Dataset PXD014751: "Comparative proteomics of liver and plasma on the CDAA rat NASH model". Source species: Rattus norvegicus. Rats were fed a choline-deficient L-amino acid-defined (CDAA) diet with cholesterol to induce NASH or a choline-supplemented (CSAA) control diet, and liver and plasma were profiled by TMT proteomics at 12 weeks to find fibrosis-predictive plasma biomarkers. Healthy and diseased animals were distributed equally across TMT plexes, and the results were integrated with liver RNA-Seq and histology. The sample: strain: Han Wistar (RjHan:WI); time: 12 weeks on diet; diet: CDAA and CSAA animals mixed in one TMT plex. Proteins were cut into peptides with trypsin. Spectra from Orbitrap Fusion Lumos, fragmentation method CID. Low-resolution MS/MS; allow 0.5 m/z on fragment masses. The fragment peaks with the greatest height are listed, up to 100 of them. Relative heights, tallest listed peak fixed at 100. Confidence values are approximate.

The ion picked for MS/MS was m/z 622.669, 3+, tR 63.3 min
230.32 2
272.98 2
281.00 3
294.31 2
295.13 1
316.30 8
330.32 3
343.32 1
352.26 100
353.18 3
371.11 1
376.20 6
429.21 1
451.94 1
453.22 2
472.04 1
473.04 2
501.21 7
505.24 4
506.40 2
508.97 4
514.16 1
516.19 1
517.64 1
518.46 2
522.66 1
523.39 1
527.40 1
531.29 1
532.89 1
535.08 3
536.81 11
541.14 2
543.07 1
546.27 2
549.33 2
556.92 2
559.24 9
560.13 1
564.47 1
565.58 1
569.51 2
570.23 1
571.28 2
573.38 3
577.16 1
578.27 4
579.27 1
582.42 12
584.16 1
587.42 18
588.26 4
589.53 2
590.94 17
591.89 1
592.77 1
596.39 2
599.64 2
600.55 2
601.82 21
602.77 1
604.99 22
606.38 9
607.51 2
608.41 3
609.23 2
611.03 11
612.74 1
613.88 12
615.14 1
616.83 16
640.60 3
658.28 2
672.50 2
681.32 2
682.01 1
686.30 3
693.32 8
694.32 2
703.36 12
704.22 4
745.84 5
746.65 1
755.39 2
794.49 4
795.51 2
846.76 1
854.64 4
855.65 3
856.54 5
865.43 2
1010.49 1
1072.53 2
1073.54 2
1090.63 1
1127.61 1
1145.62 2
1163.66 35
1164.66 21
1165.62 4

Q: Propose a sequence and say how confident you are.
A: (tmt)-RTTDPGSGATSTEK(tmt)
ID confidence: 99%
Close rivals: none found

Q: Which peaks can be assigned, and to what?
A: 352.26 = b4++, 376.20 = y1, 501.21 = b8++, 536.81 = b9++, 571.28 = b3-NH3, 573.38 = y10-H2O++, 578.27 = b10-H2O++, 582.42 = y10++, 587.42 = b10++, 606.38 = y3, 607.51 = y3 isotope, 616.83 = p-H2O+++, 686.30 = b4-NH3, 693.32 = y4, 694.32 = y4 isotope, 703.36 = b4, 704.22 = b4 isotope, 745.84 = b13++, 794.49 = y5, 795.51 = y5 isotope, 1072.53 = b9, 1073.54 = b9 isotope, 1163.66 = y10, 1164.66 = y10 isotope

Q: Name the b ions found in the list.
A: b4, b8, b9, b10 and b13.